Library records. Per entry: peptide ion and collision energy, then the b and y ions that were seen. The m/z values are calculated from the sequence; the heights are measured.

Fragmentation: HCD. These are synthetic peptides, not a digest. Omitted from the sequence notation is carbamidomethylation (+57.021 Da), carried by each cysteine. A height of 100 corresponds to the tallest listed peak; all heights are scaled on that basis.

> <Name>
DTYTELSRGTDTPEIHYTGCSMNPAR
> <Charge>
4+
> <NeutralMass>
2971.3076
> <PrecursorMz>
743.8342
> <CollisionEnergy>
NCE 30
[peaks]
175.119	12 y1
217.082	44 b2
343.209	17 y3
380.145	5 b3
457.252	12 y4
481.193	3 b4
588.292	9 y5
647.277	30 y11++
675.324	14 y6
703.819	22 y12++
721.662	3 y19+++
750.672	20 y20+++
788.367	36 y21+++
816.867	19 y14++
831.381	58 y22+++
835.355	8 y7
865.064	100 y23+++
867.390	28 y15++
892.376	28 y8
919.418	84 y24+++
993.424	44 y9
1003.938	3 y18++
1023.474	12 b9
1156.487	39 y10
1293.546	12 y11
END

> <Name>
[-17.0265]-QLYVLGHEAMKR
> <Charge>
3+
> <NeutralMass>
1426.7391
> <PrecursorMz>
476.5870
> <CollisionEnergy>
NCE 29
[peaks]
175.119	5 y1
225.123	3 b2
303.214	1 y2
386.200	21 y6++
388.187	15 b3
414.711	51 y7++
434.254	2 y3
471.253	100 y8++
487.255	5 b4
505.292	7 y4
520.787	39 y9++
602.319	15 y10++
634.334	11 y5
771.393	1 y6
828.414	4 y7
941.499	2 y8
END

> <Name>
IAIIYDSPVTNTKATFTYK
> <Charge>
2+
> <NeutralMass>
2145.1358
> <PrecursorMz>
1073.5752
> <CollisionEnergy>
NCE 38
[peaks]
147.113	10 y1
185.128	100 b2
298.213	86 b3
310.176	17 y2
411.224	12 y3
411.297	7 b4
558.292	8 y4
659.340	12 y5
685.869	4 y12++
729.385	4 y13++
730.377	17 y6
858.472	14 y7
959.520	10 y8
1073.563	13 y9
1174.610	11 y10
1273.679	2 y11
1370.731	13 y12
1457.763	5 y13
1572.790	4 y14
END

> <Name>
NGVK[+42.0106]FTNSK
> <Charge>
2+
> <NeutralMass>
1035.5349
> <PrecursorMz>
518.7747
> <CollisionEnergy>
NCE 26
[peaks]
147.113	9 y1
172.072	26 b2
234.145	6 y2
271.140	37 b3
348.188	7 y3
383.708	21 y6++
433.243	13 y7++
441.246	8 b4
449.235	22 y4
461.753	12 y8++
596.304	59 y5
766.409	100 y6
865.478	11 y7
922.499	7 y8
END

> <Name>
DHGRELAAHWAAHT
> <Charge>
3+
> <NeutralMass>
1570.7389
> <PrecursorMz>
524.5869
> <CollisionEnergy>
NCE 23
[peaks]
120.066	27 y1
253.093	27 b2
257.124	13 y2
354.675	7 b6++
361.672	40 y6++
390.193	20 b7++
397.191	13 y7++
399.199	27 y4
425.712	33 b8++
489.251	20 y9++
494.241	100 b9++
585.278	67 y5
587.281	33 b10++
595.258	13 b5
622.800	27 b11++
658.318	73 b12++
660.334	40 y12++
722.337	13 y6
726.848	47 b13++
779.379	7 b7
850.417	40 b8
END